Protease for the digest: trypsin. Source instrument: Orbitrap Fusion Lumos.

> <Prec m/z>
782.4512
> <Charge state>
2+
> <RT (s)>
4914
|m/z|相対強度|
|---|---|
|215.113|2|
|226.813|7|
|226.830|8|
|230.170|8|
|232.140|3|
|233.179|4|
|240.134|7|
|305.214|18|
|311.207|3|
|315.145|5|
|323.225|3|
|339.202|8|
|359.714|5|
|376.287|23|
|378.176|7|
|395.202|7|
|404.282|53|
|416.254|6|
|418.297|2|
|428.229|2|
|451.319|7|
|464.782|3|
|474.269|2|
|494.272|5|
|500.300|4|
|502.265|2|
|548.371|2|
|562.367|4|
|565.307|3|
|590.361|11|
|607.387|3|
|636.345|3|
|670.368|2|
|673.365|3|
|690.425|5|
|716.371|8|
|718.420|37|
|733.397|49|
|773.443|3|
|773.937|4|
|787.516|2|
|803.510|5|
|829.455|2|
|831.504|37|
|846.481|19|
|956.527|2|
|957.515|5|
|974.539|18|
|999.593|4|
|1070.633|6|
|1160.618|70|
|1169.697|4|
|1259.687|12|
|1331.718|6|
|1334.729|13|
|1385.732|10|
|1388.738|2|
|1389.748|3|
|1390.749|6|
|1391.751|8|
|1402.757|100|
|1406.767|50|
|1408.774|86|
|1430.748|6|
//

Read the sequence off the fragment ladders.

The neutral mass is 1562.888 Da for the 2+ precursor at m/z 782.4512.

y series, read from the C-terminus, beginning at water plus a proton (19.018):
y2 232.140: +213.122 = a gap that could be G + R, or N + V
y3 395.202: +163.062 = Y
y4 494.272: +99.070 = V
y5 565.307: +71.035 = A
y6 636.345: +71.038 = A
y7 733.397: +97.052 = P
y8 846.481: +113.084 = L/I
y9 974.539: +128.058 = Q
y10 1160.618: +186.079 = W
Going from the last y ion to the whole peptide (MH+): 403.28 = V with the terminal +304.21

Series: b; read from: N-terminus; start: a proton (1.007):
b1 404.282: +403.275 = V with the terminal +304.21
b2 590.361: +186.079 = W
b3 718.420: +128.059 = Q
b4 831.504: +113.084 = L/I
b6 999.593: +168.089 = a gap that could be A + P
b7 1070.633: +71.040 = A
b8 1169.697: +99.064 = V
Delta mass, final b ion to full peptide (MH+ minus water): 376.19 = residues left unassigned

Together the steps give (tmtpro)-VWQLPAAVY<213.122>, with each open stretch written as its mass. Read L as L or I.

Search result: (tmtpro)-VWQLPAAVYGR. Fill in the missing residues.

GR weighs 213.123, for the gap of 213.122.
Calculated mass 1562.889 Da; observed 1562.888 Da.

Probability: 0.99
Matched peaks:
  215.113 y2-NH3
  232.140 y2
  240.134 int. PAA
  305.214 whole tag
  315.145 int. WQ
  339.202 int. QLP
  376.287 a1
  378.176 y3-NH3
  395.202 y3
  404.282 b1
  428.229 int. WQL
  494.272 y4
  502.265 int. PAAVY
  562.367 a2
  565.307 y5
  590.361 b2
  636.345 y6
  690.425 a3
  716.371 y7-NH3
  718.420 b3
  733.397 y7
  773.443 precursor-H2O²⁺
  773.937 precursor-NH3²⁺
  803.510 a4
  829.455 y8-NH3
  831.504 b4
  846.481 y8
  957.515 y9-NH3
  974.539 y9
  999.593 b6
  1070.633 b7
  1160.618 y10
  1169.697 b8